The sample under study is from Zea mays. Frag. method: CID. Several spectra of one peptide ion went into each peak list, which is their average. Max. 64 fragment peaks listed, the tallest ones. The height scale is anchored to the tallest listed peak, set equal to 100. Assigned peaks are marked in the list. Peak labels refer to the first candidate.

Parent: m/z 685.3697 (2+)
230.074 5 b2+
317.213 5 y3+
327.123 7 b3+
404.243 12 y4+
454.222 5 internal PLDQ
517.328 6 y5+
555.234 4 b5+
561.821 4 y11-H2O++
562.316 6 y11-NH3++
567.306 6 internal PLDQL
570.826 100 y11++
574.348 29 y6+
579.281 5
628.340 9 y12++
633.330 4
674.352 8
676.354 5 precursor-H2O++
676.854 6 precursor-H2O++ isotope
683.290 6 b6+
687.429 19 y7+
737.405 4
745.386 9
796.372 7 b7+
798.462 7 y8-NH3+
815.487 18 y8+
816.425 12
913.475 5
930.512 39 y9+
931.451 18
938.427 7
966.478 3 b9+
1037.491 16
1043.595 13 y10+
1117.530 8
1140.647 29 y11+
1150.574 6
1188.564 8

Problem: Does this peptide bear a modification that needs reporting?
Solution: No reportable modification.

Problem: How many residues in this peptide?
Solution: Residues: 13.

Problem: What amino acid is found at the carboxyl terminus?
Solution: K, lysine.

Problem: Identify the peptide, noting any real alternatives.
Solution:
1. NDPLDQLGLSLGK (99%)

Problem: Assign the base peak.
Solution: m/z 570.826 represents y11++, namely the last 11 residues (PLDQLGLSLGK), charge 2+.